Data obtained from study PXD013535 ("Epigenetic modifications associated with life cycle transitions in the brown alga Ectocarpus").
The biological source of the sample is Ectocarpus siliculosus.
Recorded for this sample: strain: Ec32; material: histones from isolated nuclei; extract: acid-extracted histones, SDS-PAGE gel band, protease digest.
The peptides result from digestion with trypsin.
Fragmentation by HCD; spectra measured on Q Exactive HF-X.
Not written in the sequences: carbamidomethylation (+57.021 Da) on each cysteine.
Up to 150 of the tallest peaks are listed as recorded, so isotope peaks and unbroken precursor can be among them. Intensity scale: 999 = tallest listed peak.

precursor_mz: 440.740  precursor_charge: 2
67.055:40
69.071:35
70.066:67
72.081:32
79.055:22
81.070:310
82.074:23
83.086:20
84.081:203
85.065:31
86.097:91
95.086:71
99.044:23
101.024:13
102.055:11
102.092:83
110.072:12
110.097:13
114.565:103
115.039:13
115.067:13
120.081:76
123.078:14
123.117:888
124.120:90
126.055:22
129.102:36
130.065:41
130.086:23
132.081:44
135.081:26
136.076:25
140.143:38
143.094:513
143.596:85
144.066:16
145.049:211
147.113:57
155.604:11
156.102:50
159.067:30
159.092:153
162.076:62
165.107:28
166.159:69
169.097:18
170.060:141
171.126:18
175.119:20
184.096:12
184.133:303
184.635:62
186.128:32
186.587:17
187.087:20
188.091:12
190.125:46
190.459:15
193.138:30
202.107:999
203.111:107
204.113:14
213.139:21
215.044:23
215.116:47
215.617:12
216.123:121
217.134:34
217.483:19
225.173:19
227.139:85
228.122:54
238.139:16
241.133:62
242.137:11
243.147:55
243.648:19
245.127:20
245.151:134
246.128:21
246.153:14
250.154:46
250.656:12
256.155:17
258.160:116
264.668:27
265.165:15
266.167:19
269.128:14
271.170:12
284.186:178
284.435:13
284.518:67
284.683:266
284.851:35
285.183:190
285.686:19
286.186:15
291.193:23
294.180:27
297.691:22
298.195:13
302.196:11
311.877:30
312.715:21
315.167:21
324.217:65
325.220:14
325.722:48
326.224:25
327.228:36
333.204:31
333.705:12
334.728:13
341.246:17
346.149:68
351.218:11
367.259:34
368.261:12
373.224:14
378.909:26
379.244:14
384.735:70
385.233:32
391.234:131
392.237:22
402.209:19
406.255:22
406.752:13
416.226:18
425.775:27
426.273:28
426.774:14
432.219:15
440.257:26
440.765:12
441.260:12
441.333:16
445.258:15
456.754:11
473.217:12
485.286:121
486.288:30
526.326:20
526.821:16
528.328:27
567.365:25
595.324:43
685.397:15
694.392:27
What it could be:
#1 WVGFPFK (probable)
Formula: C47H61N9O8 | Calculated monoisotopic mass: 879.4643 Da | Protein's organism: Ectocarpus siliculosus | Measured neutral mass: 879.465 Da
Matched peaks: 147.113 [y1], 294.180 [y2], 391.234 [y3], 595.324 [y5], 694.392 [y6], 129.102 [y1-H2O], 130.086 [y1-NH3], 373.224 [y3-H2O], 258.160 [a2], 70.066 [P immonium], 72.081 [V immonium], 84.081 [K-NH3 immonium], 120.081 [F immonium], 159.092 [W immonium], 392.237 [y3 13C]